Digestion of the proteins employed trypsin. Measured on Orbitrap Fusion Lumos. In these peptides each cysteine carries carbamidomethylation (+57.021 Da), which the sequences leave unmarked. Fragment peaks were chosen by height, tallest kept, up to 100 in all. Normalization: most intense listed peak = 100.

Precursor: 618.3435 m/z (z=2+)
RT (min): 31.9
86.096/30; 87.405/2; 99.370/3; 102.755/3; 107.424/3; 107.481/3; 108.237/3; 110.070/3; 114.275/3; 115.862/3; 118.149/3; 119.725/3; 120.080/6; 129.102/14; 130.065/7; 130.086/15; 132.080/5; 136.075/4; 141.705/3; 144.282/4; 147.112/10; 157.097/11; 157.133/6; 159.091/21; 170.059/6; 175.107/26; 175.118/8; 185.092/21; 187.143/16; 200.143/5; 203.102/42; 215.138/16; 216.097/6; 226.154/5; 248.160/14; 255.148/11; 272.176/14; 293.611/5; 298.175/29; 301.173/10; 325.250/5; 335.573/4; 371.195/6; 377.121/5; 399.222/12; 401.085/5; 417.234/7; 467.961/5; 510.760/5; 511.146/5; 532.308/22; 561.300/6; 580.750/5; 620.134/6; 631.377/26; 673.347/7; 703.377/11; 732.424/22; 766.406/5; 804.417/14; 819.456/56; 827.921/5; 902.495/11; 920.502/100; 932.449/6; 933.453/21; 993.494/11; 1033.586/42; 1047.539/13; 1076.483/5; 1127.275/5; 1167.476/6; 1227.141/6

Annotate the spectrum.
147.11 (y1 +K) | 248.16 (y2 +T) | 532.31 (y5 +GNI) | 631.38 (y6 +V) | 732.42 (y7 +T) | 819.46 (y8 +S) | 920.50 (y9 +T) | 1033.59 (y10 +I) | 203.10 (b2 +TT) | 417.23 (b4 +IT) | 129.10 (y1-H2O) | 130.09 (y1-NH3) | 902.50 (y9-H2O) | 185.09 (b2-H2O) | 298.18 (b3-H2O) | 399.22 (b4-H2O) | 175.11 (a2) | 157.10 (internal VG) | 187.14 (internal TI-CO) | 215.14 (internal TI) | 86.10 (imm L/I)

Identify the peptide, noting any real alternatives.
TTITSTVGNITK [near certain, 99%]

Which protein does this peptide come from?
Chitobiase (CTI16_05755, A0AAJ3RKX8), residues 65 to 76 (shared; other genes: 1).